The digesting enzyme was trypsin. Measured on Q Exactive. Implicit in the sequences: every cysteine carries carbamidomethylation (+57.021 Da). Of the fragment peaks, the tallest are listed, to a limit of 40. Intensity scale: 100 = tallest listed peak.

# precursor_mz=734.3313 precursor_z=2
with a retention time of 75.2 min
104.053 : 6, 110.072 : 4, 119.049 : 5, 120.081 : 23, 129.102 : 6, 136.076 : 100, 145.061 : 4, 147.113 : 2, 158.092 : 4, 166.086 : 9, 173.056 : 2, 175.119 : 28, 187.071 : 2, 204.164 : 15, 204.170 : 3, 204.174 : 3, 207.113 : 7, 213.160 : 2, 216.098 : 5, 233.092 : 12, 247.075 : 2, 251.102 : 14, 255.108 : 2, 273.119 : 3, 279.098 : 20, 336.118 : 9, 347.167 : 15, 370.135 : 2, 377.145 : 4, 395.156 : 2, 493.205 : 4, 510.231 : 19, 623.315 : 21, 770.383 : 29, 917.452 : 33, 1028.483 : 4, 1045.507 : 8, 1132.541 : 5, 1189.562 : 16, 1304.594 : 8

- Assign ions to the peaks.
  y1 +R at 175.119 | y3 +GD at 347.167 | y4 +Y at 510.231 | y5 +L at 623.315 | y6 +F at 770.383 | y7 +F at 917.452 | y8 +Q at 1045.507 | y9 +S at 1132.541 | y10 +G at 1189.562 | y11 +D at 1304.594 | b2 +YD at 279.098 | b3 +G at 336.118 | y1-NH3 at 158.092 | y2-NH3 at 273.119 | y4-NH3 at 493.205 | y8-NH3 at 1028.483 | a2 at 251.102 | int GS at 145.061 | int DG at 173.056 | int SQ at 216.098 | immonium F at 120.081 | immonium Y at 136.076

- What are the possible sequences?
  YDGSQFFLYGDR
Confidence: confident

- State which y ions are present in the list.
  y1, y3, y4, y5, y6, y7, y8, y9, y10 and y11.

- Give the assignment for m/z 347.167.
  The peak at m/z 347.167 is assigned to y3, which represents the last 3 residues (GDR), charge 1+.

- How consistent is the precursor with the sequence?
  Error in ppm: +1.0 (calculated m/z 734.3306).

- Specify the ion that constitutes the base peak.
  The ion immonium Y accounts for m/z 136.076: the immonium ion of tyrosine.